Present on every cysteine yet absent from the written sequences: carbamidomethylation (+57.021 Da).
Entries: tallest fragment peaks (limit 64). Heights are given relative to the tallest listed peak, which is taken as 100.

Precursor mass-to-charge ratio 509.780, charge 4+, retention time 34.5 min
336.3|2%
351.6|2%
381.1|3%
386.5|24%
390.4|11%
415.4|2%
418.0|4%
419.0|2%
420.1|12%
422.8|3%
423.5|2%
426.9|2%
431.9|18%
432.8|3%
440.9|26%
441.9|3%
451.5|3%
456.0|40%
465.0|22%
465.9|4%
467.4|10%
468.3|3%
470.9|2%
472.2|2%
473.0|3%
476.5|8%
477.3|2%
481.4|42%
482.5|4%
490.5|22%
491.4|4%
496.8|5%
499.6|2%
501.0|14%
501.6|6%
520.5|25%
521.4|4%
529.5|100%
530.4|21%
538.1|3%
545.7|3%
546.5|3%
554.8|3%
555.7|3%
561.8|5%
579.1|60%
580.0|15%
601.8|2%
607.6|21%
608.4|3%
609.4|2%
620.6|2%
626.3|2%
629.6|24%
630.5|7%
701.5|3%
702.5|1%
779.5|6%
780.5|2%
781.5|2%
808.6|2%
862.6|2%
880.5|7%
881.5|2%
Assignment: VVHASDK[+42.0106]TVEVKPGMK[+42.0106]AR
Probability correct: 60%
Runners-up: VVHASDK[+42.0106]TVEVK[+42.0106]PGMKAR [30%]
The peaks do not settle the modification site.
Source protein: Histone acetyltransferase p300 (EP300, Q09472)
Protein's organism: Homo sapiens
Fragment assignments, taking the likeliest candidate: 336.3 b3, 386.5 y10 3+, 390.4 b7 2+, 420.1 y11 3+, 440.9 b8 2+, 465.0 y8 2+, 481.4 b9-H2O 2+, 490.5 b9 2+, 520.5 y9-H2O 2+, 529.5 y9 2+, 554.8 b10 2+, 579.1 y10 2+, 629.6 y11 2+, 701.5 y6, 702.5 y6 iso1, 779.5 b7, 780.5 b7 iso1, 880.5 b8, 881.5 b8 iso1

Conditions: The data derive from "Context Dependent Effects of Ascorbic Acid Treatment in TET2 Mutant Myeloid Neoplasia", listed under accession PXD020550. The sample under study is from Homo sapiens. TET2 band excised from SDS-PAGE gel, destained, in-gel digested; LC-MS/MS on LTQ Orbitrap Elite; searched in Proteome Discoverer for lysine acetylation, label-free quantification of peptide peak areas. Proteins were proteolysed with trypsin. Fragmentation was carried out by CID, with LTQ Orbitrap Elite as the instrument. The fragment scans are low resolution (about ±0.5 m/z).